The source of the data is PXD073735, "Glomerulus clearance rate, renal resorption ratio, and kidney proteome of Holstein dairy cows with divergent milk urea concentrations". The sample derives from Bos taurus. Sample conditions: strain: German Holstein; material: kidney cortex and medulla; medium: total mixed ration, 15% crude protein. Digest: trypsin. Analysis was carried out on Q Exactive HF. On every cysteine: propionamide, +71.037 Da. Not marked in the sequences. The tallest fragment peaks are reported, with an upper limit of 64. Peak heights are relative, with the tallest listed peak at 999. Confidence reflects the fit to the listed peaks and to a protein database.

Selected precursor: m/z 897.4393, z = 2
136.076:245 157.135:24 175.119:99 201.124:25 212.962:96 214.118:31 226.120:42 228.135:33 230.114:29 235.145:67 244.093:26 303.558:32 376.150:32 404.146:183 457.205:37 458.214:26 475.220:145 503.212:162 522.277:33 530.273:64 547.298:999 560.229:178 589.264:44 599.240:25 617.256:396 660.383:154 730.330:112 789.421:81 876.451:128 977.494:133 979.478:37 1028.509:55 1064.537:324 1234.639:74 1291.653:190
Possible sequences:
1. (pyro)-QEYVGGISTSEIPQFR 50%
2. (pyro)-QEYVGGLSTSEIPQFR 50%
Leucine and isoleucine cannot be told apart here.
Precursor neutral mass: 1792.864 Da
Annotated peaks (best match):
| m/z | ion |
|---|---|
| 547.298 | y4 |
| 617.256 | b6 |
| 1064.537 | y9 |
| 136.076 | imm(Y) |
| 1291.653 | y12 |
| 404.146 | b3 |
| 560.229 | b5 |
| 503.212 | b4 |
| 660.383 | y5 |
| 475.220 | a4 |
| 977.494 | y8 |
| 876.451 | y7 |
| 730.330 | b7 |
| 175.119 | y1 |
| 789.421 | y6 |
| 1234.639 | y11 |
| 530.273 | y4-NH3 |
| 589.264 | a6 |
| 226.120 | PQ internal |
| 228.135 | GGI internal |
| 376.150 | a3 |
| 214.118 | VGG internal |
| 201.124 | IS internal |
| 599.240 | b6-H2O |